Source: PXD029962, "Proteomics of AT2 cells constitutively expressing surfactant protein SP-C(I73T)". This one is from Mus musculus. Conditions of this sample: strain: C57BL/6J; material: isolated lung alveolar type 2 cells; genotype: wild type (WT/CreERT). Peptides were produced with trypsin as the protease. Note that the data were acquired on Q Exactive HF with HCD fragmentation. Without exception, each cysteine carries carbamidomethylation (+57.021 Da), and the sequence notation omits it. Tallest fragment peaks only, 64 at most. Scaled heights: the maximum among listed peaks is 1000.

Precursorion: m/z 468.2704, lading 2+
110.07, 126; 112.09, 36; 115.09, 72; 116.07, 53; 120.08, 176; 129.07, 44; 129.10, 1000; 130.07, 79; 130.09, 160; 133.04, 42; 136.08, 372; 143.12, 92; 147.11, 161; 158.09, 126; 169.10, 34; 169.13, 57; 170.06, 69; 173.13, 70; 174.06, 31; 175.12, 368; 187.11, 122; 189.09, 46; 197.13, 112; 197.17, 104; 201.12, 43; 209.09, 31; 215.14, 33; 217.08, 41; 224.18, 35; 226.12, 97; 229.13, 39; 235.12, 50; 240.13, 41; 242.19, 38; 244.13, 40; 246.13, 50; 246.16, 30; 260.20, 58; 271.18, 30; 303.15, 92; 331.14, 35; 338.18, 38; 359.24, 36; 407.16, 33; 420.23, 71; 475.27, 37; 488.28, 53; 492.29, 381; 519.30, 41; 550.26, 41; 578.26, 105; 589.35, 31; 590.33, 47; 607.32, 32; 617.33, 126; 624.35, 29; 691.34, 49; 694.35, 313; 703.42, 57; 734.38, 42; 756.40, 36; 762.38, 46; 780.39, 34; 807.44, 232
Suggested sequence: KLSDFGIR
Confidence in the match: near certain
Modifications: none
Chemical formula: C42H70N12O12
Bonds covered: 5 of 7
Species: Mus musculus
Residues the ladder does not order: F5-I7
Ion assignments:
110.07, 126 <n/a>; 112.09, 36 <R-NH3 immonium>; 115.09, 72 <n/a>; 116.07, 53 <n/a>; 120.08, 176 <F immonium>; 129.07, 44 <n/a>; 129.10, 1000 <n/a>; 130.07, 79 <n/a>; 130.09, 160 <n/a>; 133.04, 42 <n/a>; 136.08, 372 <n/a>; 143.12, 92 <n/a>; 147.11, 161 <n/a>; 158.09, 126 <y1-NH3>; 169.10, 34 <n/a>; 169.13, 57 <n/a>; 170.06, 69 <n/a>; 173.13, 70 <n/a>; 174.06, 31 <n/a>; 175.12, 368 <y1>; 187.11, 122 <n/a>; 189.09, 46 <n/a>; 197.13, 112 <n/a>; 197.17, 104 <n/a>; 201.12, 43 <n/a>; 209.09, 31 <n/a>; 215.14, 33 <n/a>; 217.08, 41 <n/a>; 224.18, 35 <b2-H2O>; 226.12, 97 <n/a>; 229.13, 39 <n/a>; 235.12, 50 <n/a>; 240.13, 41 <n/a>; 242.19, 38 <b2>; 244.13, 40 <n/a>; 246.13, 50 <n/a>; 246.16, 30 <n/a>; 260.20, 58 <n/a>; 271.18, 30 <y2-NH3>; 303.15, 92 <n/a>; 331.14, 35 <n/a>; 338.18, 38 <n/a>; 359.24, 36 <n/a>; 407.16, 33 <int. SDFG>; 420.23, 71 <n/a>; 475.27, 37 <y4-NH3>; 488.28, 53 <n/a>; 492.29, 381 <y4>; 519.30, 41 <n/a>; 550.26, 41 <n/a>; 578.26, 105 <n/a>; 589.35, 31 <n/a>; 590.33, 47 <n/a>; 607.32, 32 <y5>; 617.33, 126 <n/a>; 624.35, 29 <n/a>; 691.34, 49 <n/a>; 694.35, 313 <y6>; 703.42, 57 <n/a>; 734.38, 42 <n/a>; 756.40, 36 <n/a>; 762.38, 46 <n/a>; 780.39, 34 <n/a>; 807.44, 232 <y7>